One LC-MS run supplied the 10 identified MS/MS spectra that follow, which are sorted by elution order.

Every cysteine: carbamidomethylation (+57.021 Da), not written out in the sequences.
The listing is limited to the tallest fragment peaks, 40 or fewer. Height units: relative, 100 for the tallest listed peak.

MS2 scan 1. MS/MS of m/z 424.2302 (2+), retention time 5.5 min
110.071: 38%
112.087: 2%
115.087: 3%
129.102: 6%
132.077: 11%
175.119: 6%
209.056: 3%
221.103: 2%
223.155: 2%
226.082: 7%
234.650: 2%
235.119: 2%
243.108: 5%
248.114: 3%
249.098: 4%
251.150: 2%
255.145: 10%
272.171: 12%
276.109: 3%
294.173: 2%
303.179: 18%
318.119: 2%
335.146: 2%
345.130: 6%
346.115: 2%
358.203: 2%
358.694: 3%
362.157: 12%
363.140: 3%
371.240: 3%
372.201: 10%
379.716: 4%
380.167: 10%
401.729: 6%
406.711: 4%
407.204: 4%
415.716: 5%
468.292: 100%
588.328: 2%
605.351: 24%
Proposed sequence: NQHPVPR
Conf.: almost certain, 99%
Fragment matches:
m/z 110.071: Imm-H
m/z 112.087: Imm-R-17
m/z 175.119: y1
m/z 226.082: b2-17
m/z 234.650: y4^2+
m/z 235.119: int(HP)
m/z 243.108: b2
m/z 255.145: y2-17
m/z 272.171: y2
m/z 303.179: y5^2+
m/z 358.694: y6-17^2+
m/z 362.157: b3-18
m/z 363.140: b3-17
m/z 371.240: y3
m/z 380.167: b3
m/z 415.716: precursor-17^2+
m/z 468.292: y4
m/z 588.328: y5-17
m/z 605.351: y5

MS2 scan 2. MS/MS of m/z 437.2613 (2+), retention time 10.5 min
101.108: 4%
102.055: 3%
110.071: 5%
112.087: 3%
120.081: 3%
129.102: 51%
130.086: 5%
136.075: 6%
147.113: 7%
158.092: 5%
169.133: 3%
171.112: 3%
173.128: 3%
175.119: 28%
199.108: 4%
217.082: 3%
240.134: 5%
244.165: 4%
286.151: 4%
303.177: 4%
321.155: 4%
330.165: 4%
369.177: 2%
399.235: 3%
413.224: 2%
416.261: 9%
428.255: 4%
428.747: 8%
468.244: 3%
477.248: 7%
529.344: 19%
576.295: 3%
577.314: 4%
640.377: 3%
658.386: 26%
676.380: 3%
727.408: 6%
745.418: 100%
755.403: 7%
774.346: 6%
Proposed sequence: KSELLQR
Conf.: almost certain, 99%
Fragment matches:
m/z 101.108: a1
m/z 102.055: Imm-E
m/z 112.087: Imm-R-17
m/z 158.092: y1-17
m/z 175.119: y1
m/z 199.108: b2-17
m/z 217.082: int(SE)
m/z 286.151: y2-17
m/z 303.177: y2
m/z 330.165: int(SEL)
m/z 399.235: y3-17
m/z 416.261: y3
m/z 428.255: precursor-18^2+
m/z 428.747: precursor-17^2+
m/z 529.344: y4
m/z 640.377: y5-18
m/z 658.386: y5
m/z 727.408: y6-18
m/z 745.418: y6

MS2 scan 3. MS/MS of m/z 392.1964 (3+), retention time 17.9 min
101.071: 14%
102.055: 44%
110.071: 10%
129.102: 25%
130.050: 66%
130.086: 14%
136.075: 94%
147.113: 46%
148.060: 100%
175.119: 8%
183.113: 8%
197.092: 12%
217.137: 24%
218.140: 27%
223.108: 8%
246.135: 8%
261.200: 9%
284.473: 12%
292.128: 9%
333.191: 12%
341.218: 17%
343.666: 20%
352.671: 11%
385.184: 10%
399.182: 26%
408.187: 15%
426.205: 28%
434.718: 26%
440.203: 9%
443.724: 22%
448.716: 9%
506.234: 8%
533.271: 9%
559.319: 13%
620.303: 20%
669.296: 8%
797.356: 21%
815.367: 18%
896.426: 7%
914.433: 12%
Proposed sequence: EKEHYQVLE
Conf.: highly likely, 90%
Fragment matches:
m/z 101.071: Imm-Q
m/z 102.055: a1
m/z 110.071: Imm-H
m/z 130.050: y1-18
m/z 136.075: Imm-Y
m/z 148.060: y1
m/z 292.128: int(YQ)
m/z 341.218: int(QVL)
m/z 399.182: b6-18^2+
m/z 408.187: b6^2+
m/z 448.716: b7-18^2+
m/z 506.234: b4-18
m/z 669.296: b5-18
m/z 797.356: b6-18
m/z 815.367: b6
m/z 896.426: b7-18
m/z 914.433: b7

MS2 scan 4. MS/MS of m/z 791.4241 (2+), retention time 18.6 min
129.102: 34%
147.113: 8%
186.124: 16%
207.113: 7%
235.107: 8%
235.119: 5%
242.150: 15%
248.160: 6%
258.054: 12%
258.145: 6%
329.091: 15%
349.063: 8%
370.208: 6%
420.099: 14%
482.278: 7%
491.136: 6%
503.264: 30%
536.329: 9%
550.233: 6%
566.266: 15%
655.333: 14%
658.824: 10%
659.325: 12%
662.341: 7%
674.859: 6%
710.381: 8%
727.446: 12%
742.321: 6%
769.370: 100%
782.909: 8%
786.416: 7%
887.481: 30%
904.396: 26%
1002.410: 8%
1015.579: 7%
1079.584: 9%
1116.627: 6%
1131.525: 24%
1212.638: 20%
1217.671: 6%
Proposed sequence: IQQPSKNPSVPMQK
Conf.: highly likely, 90%
Fragment matches:
m/z 129.102: y1-18
m/z 147.113: y1
m/z 242.150: b2
m/z 258.145: y2-17
m/z 370.208: b3
m/z 503.264: y4
m/z 662.341: y12-17^2+
m/z 782.909: precursor-17^2+
m/z 786.416: y7
m/z 1079.584: b10
m/z 1212.638: y11
Probably co-isolated: SFMTTKPADVKETK (2+), giving b2 235.107, y2 248.160, y8 887.481, y9 1015.579, y10 1116.627, y11 1217.671

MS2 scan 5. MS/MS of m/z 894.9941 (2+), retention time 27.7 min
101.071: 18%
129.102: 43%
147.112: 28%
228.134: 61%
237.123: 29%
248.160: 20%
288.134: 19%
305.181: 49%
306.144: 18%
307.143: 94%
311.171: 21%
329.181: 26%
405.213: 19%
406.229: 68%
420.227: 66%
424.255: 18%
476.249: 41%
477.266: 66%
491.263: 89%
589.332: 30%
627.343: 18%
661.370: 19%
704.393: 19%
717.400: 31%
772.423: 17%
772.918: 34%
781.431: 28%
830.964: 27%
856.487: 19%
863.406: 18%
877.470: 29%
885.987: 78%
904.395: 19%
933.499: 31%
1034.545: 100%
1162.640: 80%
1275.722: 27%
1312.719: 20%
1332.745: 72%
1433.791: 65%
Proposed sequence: GAVQTGLKTTQNIATGTK
Conf.: almost certain, 99%
Fragment matches:
m/z 101.071: a2
m/z 129.102: y1-18
m/z 147.112: y1
m/z 228.134: b3
m/z 248.160: y2
m/z 305.181: y3
m/z 311.171: int(VQT-18)
m/z 329.181: int(VQT)
m/z 406.229: y4
m/z 477.266: y5
m/z 627.343: b7
m/z 704.393: y7
m/z 717.400: y14^2+
m/z 772.423: y15-18^2+
m/z 772.918: y15-17^2+
m/z 781.431: y15^2+
m/z 830.964: y16^2+
m/z 856.487: b9
m/z 885.987: precursor-18^2+
m/z 933.499: y9
m/z 1034.545: y10
m/z 1162.640: y11
m/z 1275.722: y12
m/z 1312.719: b13
m/z 1332.745: y13
m/z 1433.791: y14

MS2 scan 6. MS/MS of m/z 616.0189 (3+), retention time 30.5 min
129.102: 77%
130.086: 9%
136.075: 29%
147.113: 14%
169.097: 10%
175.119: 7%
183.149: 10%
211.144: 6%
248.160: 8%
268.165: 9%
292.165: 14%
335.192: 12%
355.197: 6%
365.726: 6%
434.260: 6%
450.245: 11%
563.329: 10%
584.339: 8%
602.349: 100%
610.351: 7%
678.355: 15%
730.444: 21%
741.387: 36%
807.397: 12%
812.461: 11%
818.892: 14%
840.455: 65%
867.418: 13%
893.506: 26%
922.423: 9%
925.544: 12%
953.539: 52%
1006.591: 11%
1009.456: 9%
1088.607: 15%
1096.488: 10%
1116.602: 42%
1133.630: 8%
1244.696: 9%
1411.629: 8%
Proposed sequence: EALREAAVLYKPAVSTK
Conf.: almost certain, 99%
Fragment matches:
m/z 129.102: y1-18
m/z 130.086: y1-17
m/z 136.075: Imm-Y
m/z 147.113: y1
m/z 169.097: int(PA)
m/z 248.160: y2
m/z 268.165: int(PAV)
m/z 292.165: int(YK)
m/z 335.192: y3
m/z 355.197: int(PAVS)
m/z 365.726: y7^2+
m/z 434.260: y4
m/z 584.339: y6-18
m/z 602.349: y6
m/z 730.444: y7
m/z 741.387: b7
m/z 812.461: a8
m/z 840.455: b8
m/z 893.506: y8
m/z 925.544: a9
m/z 953.539: b9
m/z 1006.591: y9
m/z 1088.607: a10
m/z 1116.602: b10
m/z 1244.696: b11

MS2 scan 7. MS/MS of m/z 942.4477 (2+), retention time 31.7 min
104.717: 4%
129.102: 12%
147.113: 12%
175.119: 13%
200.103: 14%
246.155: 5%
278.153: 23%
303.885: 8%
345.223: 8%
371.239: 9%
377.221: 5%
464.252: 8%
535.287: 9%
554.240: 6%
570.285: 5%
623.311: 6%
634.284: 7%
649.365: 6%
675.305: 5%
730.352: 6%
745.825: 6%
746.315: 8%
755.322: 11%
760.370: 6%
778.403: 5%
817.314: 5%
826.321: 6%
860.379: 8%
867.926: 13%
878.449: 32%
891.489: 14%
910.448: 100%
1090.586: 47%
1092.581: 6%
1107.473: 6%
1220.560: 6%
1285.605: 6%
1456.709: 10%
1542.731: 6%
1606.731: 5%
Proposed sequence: TIRPM(+15.99)DM(+15.99)ETIEASVMK
Conf.: almost certain, 99%
Fragment matches:
m/z 129.102: y1-18
m/z 147.113: y1
m/z 278.153: y2
m/z 371.239: b3
m/z 377.221: y3
m/z 464.252: y4
m/z 535.287: y5
m/z 554.240: b9^2+
m/z 675.305: b11^2+
m/z 730.352: b6
m/z 745.825: b13-17^2+
m/z 878.449: y8
m/z 910.448: precursor-64^2+
m/z 1107.473: b9
m/z 1220.560: b10
m/z 1285.605: b11-64
m/z 1542.731: b14-64
m/z 1606.731: b14

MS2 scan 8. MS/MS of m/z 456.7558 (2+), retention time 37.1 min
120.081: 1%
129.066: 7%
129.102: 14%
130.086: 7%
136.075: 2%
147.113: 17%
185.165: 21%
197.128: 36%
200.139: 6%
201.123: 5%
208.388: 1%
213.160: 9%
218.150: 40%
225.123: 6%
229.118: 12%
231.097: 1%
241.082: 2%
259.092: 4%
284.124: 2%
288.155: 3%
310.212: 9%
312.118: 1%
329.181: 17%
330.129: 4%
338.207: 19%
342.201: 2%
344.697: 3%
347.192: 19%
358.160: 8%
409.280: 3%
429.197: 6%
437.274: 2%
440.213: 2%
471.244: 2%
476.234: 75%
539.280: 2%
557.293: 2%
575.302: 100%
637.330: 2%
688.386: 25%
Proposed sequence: (-17.03)-QIIVEEAK
Conf.: almost certain, 99%
Fragment matches:
m/z 129.102: y1-18
m/z 130.086: y1-17
m/z 147.113: y1
m/z 185.165: int(IV-28)
m/z 197.128: a2
m/z 200.139: y2-18
m/z 201.123: y2-17
m/z 213.160: int(IV)
m/z 218.150: y2
m/z 225.123: b2
m/z 229.118: int(VE)
m/z 231.097: int(EE-28)
m/z 241.082: int(EE-18)
m/z 259.092: int(EE)
m/z 288.155: y5^2+
m/z 310.212: a3
m/z 312.118: int(EEA-18)
m/z 329.181: y3-18
m/z 330.129: int(EEA)
m/z 338.207: b3
m/z 342.201: int(IVE)
m/z 344.697: y6^2+
m/z 347.192: y3
m/z 358.160: int(VEE)
m/z 409.280: a4
m/z 429.197: int(VEEA)
m/z 437.274: b4
m/z 471.244: int(IVEE)
m/z 476.234: y4
m/z 557.293: y5-18
m/z 575.302: y5
m/z 688.386: y6

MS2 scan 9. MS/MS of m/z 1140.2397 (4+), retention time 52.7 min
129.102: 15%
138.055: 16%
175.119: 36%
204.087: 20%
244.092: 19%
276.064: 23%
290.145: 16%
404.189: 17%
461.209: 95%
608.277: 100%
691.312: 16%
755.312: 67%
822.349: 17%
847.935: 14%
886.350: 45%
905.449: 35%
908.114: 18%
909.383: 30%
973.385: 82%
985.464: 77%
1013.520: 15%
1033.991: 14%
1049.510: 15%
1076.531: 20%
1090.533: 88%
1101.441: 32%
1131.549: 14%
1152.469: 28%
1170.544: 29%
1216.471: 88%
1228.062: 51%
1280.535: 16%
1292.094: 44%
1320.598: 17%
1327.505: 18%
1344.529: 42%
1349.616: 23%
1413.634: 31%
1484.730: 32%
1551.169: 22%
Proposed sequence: AREGVM(+15.99)EFLLANHPLDCPICDQGGECDLQDQSMM(+15.99)FGNDR
Conf.: highly likely, 95%
Fragment matches:
m/z 175.119: y1
m/z 244.092: int(DQ)
m/z 276.064: int(DC)
m/z 290.145: y2
m/z 404.189: y3
m/z 461.209: y4
m/z 608.277: y5
m/z 691.312: y6-64
m/z 755.312: y6
m/z 847.935: b15^2+
m/z 886.350: y7
m/z 905.449: b16^2+
m/z 909.383: y8-64
m/z 973.385: y8
m/z 985.464: b17^2+
m/z 1033.991: b18^2+
m/z 1049.510: b9
m/z 1090.533: b19^2+
m/z 1101.441: y9
m/z 1152.469: y10-64
m/z 1170.544: b20^2+
m/z 1216.471: y10
m/z 1228.062: b21^2+
m/z 1280.535: y11-64
m/z 1292.094: b22^2+
m/z 1320.598: b23^2+
m/z 1327.505: y11-17
m/z 1344.529: y11
m/z 1413.634: b25^2+
m/z 1484.730: b13
m/z 1551.169: b27^2+

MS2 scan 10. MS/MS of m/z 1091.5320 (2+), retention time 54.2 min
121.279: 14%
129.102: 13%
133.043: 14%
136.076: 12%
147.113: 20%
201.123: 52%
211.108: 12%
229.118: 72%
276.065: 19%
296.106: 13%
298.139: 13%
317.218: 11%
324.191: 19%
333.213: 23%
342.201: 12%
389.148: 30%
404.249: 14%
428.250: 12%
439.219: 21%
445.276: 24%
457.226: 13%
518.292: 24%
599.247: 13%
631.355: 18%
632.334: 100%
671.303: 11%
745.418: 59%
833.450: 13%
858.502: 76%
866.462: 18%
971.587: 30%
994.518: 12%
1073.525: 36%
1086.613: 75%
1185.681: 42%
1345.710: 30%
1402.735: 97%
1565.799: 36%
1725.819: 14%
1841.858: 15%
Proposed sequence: EVLDCYGCVDILINNASVK
Conf.: almost certain, 99%
Fragment matches:
m/z 129.102: y1-18
m/z 133.043: Imm-C(cam)
m/z 136.076: Imm-Y
m/z 147.113: y1
m/z 201.123: a2
m/z 211.108: b2-18
m/z 229.118: b2
m/z 276.065: int(DC)
m/z 324.191: b3-18
m/z 333.213: y3
m/z 342.201: b3
m/z 389.148: int(LDC)
m/z 404.249: y4
m/z 439.219: b4-18
m/z 457.226: b4
m/z 518.292: y5
m/z 599.247: b5-18
m/z 632.334: y6
m/z 745.418: y7
m/z 858.502: y8
m/z 971.587: y9
m/z 1086.613: y10
m/z 1185.681: y11
m/z 1345.710: y12
m/z 1402.735: y13
m/z 1565.799: y14
m/z 1725.819: y15

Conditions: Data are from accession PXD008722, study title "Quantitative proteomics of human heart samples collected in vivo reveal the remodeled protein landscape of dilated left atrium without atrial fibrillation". The biological material was derived from Homo sapiens. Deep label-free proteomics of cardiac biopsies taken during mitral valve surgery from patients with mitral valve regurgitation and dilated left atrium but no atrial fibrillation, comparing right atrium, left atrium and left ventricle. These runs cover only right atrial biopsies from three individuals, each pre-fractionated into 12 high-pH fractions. The sample: material: right atrium biopsy; clinical group: mitral valve regurgitation; fraction: 9. enzyme=trypsin. Setup: Q Exactive, HCD.